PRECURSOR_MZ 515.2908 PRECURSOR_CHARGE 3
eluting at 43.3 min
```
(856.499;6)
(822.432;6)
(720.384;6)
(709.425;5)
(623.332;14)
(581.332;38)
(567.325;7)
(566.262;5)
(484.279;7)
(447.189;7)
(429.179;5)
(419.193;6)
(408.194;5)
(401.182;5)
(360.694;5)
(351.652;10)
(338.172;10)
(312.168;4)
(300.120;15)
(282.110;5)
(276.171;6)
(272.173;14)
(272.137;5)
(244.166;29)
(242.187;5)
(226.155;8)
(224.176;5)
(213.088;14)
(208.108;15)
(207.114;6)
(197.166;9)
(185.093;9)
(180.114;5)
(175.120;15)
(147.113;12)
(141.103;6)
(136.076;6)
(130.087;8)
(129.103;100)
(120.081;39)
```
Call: KLPDSFFKPPE[+14.0157]PK
Assignment confidence: strong
Alternative assignments: none in contention
Monoisotopic mass: 1542.8446 Da
Precursor error: +3.9 ppm
Matched intensity: 61%
Protein match: Transcriptional coactivator YAP1 (YAP1, P46937)
Protein positions: 90-102
Organism: Homo sapiens
Annotated peaks: 120.081 -> imm F; 129.103 -> y1-H2O; 130.087 -> y1-NH3; 147.113 -> y1; 224.176 -> b2-H2O; 226.155 -> y2-H2O; 242.187 -> b2; 244.166 -> y2; 282.110 -> internal PDS-H2O; 300.120 -> internal PDS; 338.172 -> internal PPE[+14.0157]; 447.189 -> internal PDSF; 484.279 -> y4; 581.332 -> y5; 709.425 -> y6; 856.499 -> y7

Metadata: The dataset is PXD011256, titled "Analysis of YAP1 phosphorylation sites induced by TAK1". The sample was taken from Homo sapiens. Conditions of this sample: strain: HEK293T; material: cells; genotype: Flag-YAP with HA-TAK1 overexpression; extract: anti-Flag immunoprecipitate (YAP). Cleavage enzyme: trypsin. Mass spectrometer LTQ Orbitrap Elite, fragmentation HCD.